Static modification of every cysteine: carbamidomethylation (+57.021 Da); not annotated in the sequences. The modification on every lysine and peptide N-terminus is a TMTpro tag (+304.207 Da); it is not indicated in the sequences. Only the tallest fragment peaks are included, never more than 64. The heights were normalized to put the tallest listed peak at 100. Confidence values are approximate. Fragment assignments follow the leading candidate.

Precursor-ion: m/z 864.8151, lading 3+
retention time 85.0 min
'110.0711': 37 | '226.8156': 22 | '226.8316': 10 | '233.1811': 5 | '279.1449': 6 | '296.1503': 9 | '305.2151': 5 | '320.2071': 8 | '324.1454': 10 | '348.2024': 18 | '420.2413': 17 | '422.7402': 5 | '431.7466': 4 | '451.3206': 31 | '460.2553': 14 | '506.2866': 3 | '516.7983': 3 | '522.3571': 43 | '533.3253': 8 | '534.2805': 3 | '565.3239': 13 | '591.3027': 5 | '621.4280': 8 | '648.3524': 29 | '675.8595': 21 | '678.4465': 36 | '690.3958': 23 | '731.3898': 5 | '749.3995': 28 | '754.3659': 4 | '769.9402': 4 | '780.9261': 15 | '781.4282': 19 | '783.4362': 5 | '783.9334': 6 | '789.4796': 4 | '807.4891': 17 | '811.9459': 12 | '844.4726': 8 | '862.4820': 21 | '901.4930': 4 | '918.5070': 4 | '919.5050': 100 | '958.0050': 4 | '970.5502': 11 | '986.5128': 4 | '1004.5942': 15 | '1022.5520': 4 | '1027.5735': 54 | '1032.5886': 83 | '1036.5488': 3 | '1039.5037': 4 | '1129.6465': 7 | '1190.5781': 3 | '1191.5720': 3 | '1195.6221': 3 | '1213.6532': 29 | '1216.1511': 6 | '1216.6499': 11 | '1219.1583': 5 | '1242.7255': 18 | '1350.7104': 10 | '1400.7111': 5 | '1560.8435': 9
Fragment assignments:
451.3206,y1+
522.3571,y2+
621.4280,y3+
678.4465,y4+
807.4891,y5+
970.5502,y6+
1027.5735,y7+
1213.6532,y8+
1350.7104,y9+
675.8595,y9++
1560.8435,y11+
780.9261,y11++
420.2413,b1+
533.3253,b2+
648.3524,b3+
749.3995,b4+
862.4820,b5+
919.5050,b6+
1032.5886,b7+
1129.6465,b8+
1242.7255,b9+
690.3958,b10++
783.4362,b11++
811.9459,b12++
958.0050,b14++
986.5128,b15++
789.4796,y5-H2O+
731.3898,b4-H2O+
844.4726,b5-H2O+
901.4930,b6-H2O+
1004.5942,a7+
296.1503,internal HW-CO
324.1454,internal HW
348.2024,internal PIH
534.2805,internal PIHW
591.3027,internal PIHWG
754.3659,internal PIHWGY
110.0711,Imm-H
305.2151,whole tag
781.4282,y11++ isotope
783.9334,b11++ isotope
Proposed sequence: DIDTIGIPIHWGYEGVAK 0.99
PTMs: only the fixed ones | Chemical formula: C108[13C]14H188N24[15N]4O33 | Calculated mass: 2591.4245 Da | Precursor mass error: -0.4 ppm | Bonds covered: 17 of 17 | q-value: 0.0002 | Observed mass: 2591.423 Da | Stretches of unproven order: none

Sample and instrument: Digestion was done with trypsin. MS instrument: Orbitrap Fusion Lumos.